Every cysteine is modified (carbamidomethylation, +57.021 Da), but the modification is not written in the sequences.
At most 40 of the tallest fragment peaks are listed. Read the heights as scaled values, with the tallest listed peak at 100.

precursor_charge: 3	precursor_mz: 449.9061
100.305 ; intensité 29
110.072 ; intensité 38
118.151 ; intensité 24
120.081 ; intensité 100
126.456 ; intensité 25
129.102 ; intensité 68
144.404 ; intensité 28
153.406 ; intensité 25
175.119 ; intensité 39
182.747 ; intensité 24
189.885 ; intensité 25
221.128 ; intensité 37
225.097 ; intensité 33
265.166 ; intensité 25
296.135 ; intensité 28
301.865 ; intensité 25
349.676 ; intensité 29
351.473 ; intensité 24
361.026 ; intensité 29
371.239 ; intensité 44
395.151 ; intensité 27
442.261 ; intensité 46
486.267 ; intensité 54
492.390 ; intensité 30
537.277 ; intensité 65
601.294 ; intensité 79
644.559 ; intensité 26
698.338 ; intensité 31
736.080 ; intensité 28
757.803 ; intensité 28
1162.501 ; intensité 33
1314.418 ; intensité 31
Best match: SHALAGIPDDVPR (confident, 99%)
Modifications: none
Molecular formula: C58H94N18O19
Monoisotopic mass: 1346.6943 Da
Cleavages seen: 8 of 12
Protein match: Adducin 3 (gamma) a (ADD3, A0A671W632)
Neutral mass: 1346.696 Da
Residues whose order the peaks leave open: S1-H2, L4-G6, V11-P12
Identified fragments:
175.119  y1
371.239  y3
486.267  y4
601.294  y5
698.338  y6
349.676  y6^2+
225.097  b2
296.135  b3
537.277  b6
110.072  Imm-H

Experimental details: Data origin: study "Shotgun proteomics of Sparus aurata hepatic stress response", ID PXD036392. The sample was taken from Sparus aurata. Experimental condition: material: liver; trial: net handling; time: 45 days. Cleavage enzyme: trypsin. Mass spectrometer used: Q Exactive.